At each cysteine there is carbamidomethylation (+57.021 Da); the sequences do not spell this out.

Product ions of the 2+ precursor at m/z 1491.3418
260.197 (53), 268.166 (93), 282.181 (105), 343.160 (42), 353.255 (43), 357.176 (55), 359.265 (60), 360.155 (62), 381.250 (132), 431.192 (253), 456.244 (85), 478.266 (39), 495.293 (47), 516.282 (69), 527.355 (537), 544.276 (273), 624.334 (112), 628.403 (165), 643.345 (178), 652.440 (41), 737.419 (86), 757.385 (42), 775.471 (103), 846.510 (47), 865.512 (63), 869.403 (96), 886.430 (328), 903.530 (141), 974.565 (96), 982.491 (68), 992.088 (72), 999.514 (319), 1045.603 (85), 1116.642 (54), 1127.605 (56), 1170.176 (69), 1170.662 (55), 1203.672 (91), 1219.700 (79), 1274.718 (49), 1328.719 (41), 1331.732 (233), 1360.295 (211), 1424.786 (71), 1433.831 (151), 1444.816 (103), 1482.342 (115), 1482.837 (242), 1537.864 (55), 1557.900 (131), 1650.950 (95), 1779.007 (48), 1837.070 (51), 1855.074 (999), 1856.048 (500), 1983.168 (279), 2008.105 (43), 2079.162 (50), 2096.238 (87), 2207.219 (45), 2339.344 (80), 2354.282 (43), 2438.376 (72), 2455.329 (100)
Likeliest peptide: DFPAIVNEIKPSILIGASAAAGAFTPAVLK
Probability correct: 99%
Mods: none; Mass error: +1.8 ppm; Matched intensity: 90%; Bond coverage: 25 of 29; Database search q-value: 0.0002; Protein match: Malic enzyme (PSYICH_LOCUS2611, A0A9P0CCI7)
Peak identities:
y20 1855.074
y5 527.355
b8 886.430
b9 999.514
y21 1983.168
b5 544.276
b4 431.192
precursor-NH3 2+ 1482.837
y15 1331.732
y28 2+ 1360.295
b6 643.345
y6 628.403
y29 2+ 1433.831
y9 903.530
int(PAIV) 381.250
y17 1557.900
precursor-H2O 2+ 1482.342
int(PAIVNE) 624.334
int(PAI) 282.181
y16 1444.816
y7 775.471
b25 2455.329
b8-NH3 869.403
y10 974.565
b15 1650.950
int(PAV) 268.166
y13 1203.672
y22 2096.238
y11 1045.603
int(IVNE) 456.244
y24 2339.344
y25 2+ 1219.700
y25 2438.376
y21 2+ 992.088
b13 1424.786
y24 2+ 1170.176
a5 516.282
b9-NH3 982.491
b3 360.155
y3 359.265
b10 1127.605
b14 1537.864
int(NEI) 357.176
y12 1116.642
y2 260.197
y20-H2O 1837.070
b21 2079.162
y14 1274.718
b17 1779.007
int(PAIVN) 495.293
y8 846.510
b23 2207.219
b24 2354.282
b20 2008.105
int(VNE) 343.160
b7 757.385

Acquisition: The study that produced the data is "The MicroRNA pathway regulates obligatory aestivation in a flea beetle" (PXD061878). The sample was sourced from Psylliodes chrysocephalus. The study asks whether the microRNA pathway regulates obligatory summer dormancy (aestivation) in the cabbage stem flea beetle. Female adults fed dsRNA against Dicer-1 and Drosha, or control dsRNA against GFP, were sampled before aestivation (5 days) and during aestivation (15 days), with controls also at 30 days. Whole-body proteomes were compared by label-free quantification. Enzyme: trypsin. Tandem mass spectra were obtained on Q Exactive by means of HCD fragmentation.